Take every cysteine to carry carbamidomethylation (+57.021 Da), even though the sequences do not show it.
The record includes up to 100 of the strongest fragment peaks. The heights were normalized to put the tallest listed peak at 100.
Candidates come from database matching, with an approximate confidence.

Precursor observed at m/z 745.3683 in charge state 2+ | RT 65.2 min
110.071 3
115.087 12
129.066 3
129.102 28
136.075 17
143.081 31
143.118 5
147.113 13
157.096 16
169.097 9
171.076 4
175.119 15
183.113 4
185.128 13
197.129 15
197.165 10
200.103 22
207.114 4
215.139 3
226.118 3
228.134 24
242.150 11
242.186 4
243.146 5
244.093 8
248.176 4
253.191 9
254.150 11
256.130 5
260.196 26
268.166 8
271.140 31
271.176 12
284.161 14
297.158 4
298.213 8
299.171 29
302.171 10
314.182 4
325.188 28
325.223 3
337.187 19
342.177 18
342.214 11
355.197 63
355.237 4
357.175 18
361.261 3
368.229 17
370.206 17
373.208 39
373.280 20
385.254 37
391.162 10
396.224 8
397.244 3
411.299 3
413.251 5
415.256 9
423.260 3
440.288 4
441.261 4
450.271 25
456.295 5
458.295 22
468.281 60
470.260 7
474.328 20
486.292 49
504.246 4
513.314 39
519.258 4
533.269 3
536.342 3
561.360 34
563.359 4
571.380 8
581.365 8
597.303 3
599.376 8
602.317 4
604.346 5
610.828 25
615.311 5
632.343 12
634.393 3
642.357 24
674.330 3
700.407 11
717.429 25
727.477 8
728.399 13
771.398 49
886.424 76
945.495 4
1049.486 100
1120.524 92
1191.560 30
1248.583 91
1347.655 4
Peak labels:
mz,ion
115.09,a2
129.07,internal GA
129.10,internal VG-CO
136.08,imm. Y
143.08,b2
157.10,internal VG
169.10,internal AP
175.12,y1
200.10,internal GAA
226.12,internal GAP
228.13,internal AVG
242.15,b3
271.18,y2-NH3
299.17,b4
342.21,a5
368.23,y3-NH3
370.21,b5
385.25,y3
456.30,y4
513.31,y5
642.36,y6
674.33,y13²⁺
771.40,y7
886.42,y8
1049.49,y9
1120.52,y10
1191.56,y11
1248.58,y12
1347.66,y13
Putative IDs: {"AAVGAAYDEEGAPLR": "99%"}
Modified residues: none
Calculated monoisotopic mass: 1488.7209 Da
Protein match: Innate immunity activator protein (Inava, Q7TN12)
Protein positions: 540-554
Observed mass: 1488.722 Da

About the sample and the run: Sample source (organism): Mus musculus. Anti-Anks3 immunoprecipitation with Protein G magnetic beads; SDS-PAGE, 75 kDa band excised, in-gel reduction, alkylation and trypsin digestion; nanoACQUITY C18 nanoLC, Orbitrap HCD MS/MS, label-free quantitation, triplicate injections. The sample: strain: Pkd1 flox/flox; Pax8rtTA; TetOCre; material: primary kidney cell culture; extract: anti-Anks3 immunoprecipitate, 75 kDa gel band. enzyme=trypsin. Acquired on Q Exactive Plus.